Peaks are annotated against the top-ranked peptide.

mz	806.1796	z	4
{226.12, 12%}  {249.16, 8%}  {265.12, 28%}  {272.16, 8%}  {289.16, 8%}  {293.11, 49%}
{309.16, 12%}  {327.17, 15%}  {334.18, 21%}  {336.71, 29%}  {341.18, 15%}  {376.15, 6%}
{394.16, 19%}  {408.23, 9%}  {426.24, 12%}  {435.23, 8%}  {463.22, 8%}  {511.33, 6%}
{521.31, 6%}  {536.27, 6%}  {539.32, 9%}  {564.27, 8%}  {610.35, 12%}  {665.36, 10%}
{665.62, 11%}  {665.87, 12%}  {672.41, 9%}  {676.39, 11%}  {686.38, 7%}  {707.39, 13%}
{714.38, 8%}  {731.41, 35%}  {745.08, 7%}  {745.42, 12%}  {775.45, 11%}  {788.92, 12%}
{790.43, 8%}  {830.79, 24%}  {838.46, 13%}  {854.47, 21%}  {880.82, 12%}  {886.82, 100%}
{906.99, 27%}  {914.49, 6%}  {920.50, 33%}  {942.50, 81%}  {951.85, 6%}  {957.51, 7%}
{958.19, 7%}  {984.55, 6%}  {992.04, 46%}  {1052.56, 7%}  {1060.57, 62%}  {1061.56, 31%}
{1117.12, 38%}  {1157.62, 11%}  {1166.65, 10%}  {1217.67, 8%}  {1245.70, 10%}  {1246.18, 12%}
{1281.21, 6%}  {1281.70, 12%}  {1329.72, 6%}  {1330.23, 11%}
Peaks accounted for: y5 at 672.41; y5++ at 336.71; y10++ at 610.35; y12++ at 731.41; y13++ at 788.92; y14++ at 838.46; y15++ at 906.99; y16++ at 942.50; y17++ at 992.04; y18++ at 1060.57; y18+++ at 707.39; y19++ at 1117.12; y19+++ at 745.08; y20++ at 1166.65; y22++ at 1245.70; y22+++ at 830.79; y23++ at 1281.21; y23+++ at 854.47; y24++ at 1329.72; y24+++ at 886.82; y25+++ at 920.50; b3 at 334.18; b4 at 463.22; b5 at 564.27; y8-NH3 at 984.55; y11-H2O++ at 665.87; a4 at 435.23; a5 at 536.27; PAG internal at 226.12; YE-CO internal at 265.12; YE internal at 293.11; TPAG internal at 327.17; YET-H2O internal at 376.15; YET internal at 394.16; PAGTV internal at 426.24; PAGTVL internal at 539.32; y19+++ 13C at 745.42; y24++ 13C at 1330.23
Peptide call: GLYETPAGTVLHVAHVDLEAFTLDREVLR [confident, 99%]
Formula: C145H229N39O44; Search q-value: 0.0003; Protein match: Argininosuccinate synthase (A0A8R1WIF6); Location: 282-310; Order not fixed by the main ion series: G1-Y3, G8-T9, L18-E19, A20-D24, R25-R29

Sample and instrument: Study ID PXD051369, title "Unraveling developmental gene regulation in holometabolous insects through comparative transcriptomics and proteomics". Source species: Bombyx mori. Conditions of this sample: material: whole animal; time: pupa, day 3 post-pupation; stage: pupa. The proteins had been digested by trypsin. MS instrument: Orbitrap Exploris 480 | fragmentation: HCD.